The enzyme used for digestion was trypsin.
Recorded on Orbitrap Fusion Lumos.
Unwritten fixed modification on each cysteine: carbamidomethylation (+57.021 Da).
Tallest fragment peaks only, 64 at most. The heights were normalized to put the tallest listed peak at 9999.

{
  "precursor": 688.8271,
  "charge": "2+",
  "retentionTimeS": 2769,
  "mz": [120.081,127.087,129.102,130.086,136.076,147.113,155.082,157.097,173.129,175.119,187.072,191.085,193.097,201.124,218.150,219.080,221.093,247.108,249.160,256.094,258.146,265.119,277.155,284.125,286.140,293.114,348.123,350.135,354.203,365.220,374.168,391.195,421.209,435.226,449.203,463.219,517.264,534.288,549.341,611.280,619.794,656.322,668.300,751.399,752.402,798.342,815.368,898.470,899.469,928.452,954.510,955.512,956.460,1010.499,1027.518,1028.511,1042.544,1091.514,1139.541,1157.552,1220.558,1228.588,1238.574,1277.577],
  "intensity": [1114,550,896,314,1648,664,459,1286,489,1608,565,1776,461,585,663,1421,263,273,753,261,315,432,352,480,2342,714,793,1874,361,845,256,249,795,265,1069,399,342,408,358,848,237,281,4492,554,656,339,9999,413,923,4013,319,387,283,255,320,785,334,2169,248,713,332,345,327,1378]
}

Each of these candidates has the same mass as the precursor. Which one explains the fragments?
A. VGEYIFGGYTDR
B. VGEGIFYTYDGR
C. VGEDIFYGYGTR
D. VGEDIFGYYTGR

A. Matched fragment ions of the b and y series: 12 for A, 7 for B, 6 for C and 6 for D.

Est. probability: 0.99
Labelled peaks: y7 (815.368); y6 (668.300); y8 (928.452); b3 (286.140); y9 (1091.514); int. GEY (350.135); imm. Y (136.076); y1 (175.119); y11 (1277.577); b2 (157.097); imm. F (120.081); b4 (449.203); a2 (129.102); y5 (611.280); a4 (421.209); int. YI-CO (249.160); int. EY (293.114); int. GE (187.072); int. GY-CO (193.097); int. YT (265.119); int. GEYI (463.219); int. YI (277.155); y7-NH3 (798.342); y10 (1220.558); a3 (258.146); int. YT-H2O (247.108); int. GY (221.093); y3-NH3 (374.168); y3 (391.195)